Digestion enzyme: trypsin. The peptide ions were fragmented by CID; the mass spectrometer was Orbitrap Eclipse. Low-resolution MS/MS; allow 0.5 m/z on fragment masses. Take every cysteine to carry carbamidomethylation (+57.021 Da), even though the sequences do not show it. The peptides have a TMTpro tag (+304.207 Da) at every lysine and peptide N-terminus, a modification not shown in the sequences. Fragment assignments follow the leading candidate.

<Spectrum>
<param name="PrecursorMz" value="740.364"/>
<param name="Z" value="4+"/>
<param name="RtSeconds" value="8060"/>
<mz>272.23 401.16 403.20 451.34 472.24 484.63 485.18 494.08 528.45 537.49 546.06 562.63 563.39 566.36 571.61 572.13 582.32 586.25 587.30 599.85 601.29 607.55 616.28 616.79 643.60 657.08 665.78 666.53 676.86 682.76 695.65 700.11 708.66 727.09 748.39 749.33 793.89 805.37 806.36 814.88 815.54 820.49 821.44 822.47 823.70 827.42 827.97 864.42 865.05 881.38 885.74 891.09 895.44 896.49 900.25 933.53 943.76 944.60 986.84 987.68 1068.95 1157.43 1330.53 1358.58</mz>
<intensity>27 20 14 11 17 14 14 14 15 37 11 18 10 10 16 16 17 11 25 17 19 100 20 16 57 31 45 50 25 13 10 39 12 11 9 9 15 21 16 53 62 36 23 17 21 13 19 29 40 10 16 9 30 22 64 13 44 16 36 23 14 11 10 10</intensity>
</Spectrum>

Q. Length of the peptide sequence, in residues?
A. Peptide length = 23 residues.

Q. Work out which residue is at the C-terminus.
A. R, arginine.

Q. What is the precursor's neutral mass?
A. 2957.427 Da, from (m/z − 1.00728) × 4.

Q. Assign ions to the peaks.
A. y2 (272.23), y3 (401.16), y4 (472.24), b7 2+ (537.49), b2 (582.32), y5 (601.29), y6 (748.39), y13 2+ (814.88), b5 (823.70), y14 2+ (864.42), y7 (895.44), y7 iso1 (896.49), y15 2+ (900.25), y16 2+ (943.76), b6 or y17 2+ (986.84), y18 2+ (1068.95)

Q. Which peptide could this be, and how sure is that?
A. YNPGSYSSAVPLLCSYFFEAEPR
Estimated probability: 0.99

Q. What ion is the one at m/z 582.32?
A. mz=582.32; ion=b2; description=the first 2 residues (YN), charge 1+

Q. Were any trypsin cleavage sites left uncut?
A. None were missed.

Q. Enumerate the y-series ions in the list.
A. y2, y3, y4, y5, y6, y7, y13, y14, y15, y16 and y18.